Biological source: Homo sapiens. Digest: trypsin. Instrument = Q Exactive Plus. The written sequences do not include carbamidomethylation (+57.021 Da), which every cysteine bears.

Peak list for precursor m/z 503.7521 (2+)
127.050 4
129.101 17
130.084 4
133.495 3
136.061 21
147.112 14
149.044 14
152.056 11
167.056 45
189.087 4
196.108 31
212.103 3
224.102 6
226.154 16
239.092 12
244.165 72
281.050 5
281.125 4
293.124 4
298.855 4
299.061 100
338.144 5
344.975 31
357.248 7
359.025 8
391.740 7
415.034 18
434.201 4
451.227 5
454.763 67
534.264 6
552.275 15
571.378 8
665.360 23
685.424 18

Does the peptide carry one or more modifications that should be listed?
Yes, this peptide carries phosphorylation on S2.

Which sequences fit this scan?
GS(+79.97)PNLTLPK [99%]

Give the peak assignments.
y1 147.112 | y2 244.165 | y3 357.248 | y5 571.378 | y6 685.424 | y7++ 391.740 | y1-H2O 129.101 | y1-NH3 130.084 | y2-H2O 226.154 | b2-H3PO4 127.050 | b3-H3PO4 224.102 | b4-H3PO4 338.144 | b5-H3PO4 451.227 | b6-H3PO4 552.275 | b7-H3PO4 665.360 | precursor-H3PO4++ 454.763 | internal PN 212.103